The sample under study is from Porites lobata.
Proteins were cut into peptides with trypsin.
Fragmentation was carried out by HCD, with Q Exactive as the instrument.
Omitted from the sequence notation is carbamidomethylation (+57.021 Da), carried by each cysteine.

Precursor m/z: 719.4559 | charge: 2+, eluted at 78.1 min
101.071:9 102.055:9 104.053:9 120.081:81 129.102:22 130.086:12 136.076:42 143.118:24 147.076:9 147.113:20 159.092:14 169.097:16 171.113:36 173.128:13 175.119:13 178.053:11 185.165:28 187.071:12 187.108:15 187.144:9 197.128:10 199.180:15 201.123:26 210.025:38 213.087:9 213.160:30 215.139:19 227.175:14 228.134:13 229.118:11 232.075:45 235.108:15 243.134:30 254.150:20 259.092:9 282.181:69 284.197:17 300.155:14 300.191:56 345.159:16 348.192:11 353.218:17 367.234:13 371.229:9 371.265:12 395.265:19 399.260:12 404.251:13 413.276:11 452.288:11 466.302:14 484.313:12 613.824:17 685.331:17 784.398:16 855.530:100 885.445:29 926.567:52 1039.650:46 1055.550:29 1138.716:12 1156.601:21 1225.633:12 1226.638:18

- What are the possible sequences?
    VSLVLAPALAVSGIK, probability 99%

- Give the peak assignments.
  129.102 (y1-H2O); 130.086 (y1-NH3); 147.113 (y1); 169.097 (b2-H2O); 187.108 (b2); 282.181 (b3-H2O); 300.191 (b3); 353.218 (internal-LAPA); 371.229 (y8-NH3++); 371.265 (a4); 399.260 (b4); 404.251 (y4); 413.276 (internal-SLVL); 452.288 (internal-PALAV); 855.530 (y9); 926.567 (y10); 1039.650 (y11); 1138.716 (y12)
Probably co-isolated: VALTGLTVAEYFR/2 at m/z 720.40, with 171.113 (b2); 175.119 (y1); 284.197 (b3); 685.331 (y5); 784.398 (y6); 885.445 (y7); 1055.550 (y9); 1156.601 (y10)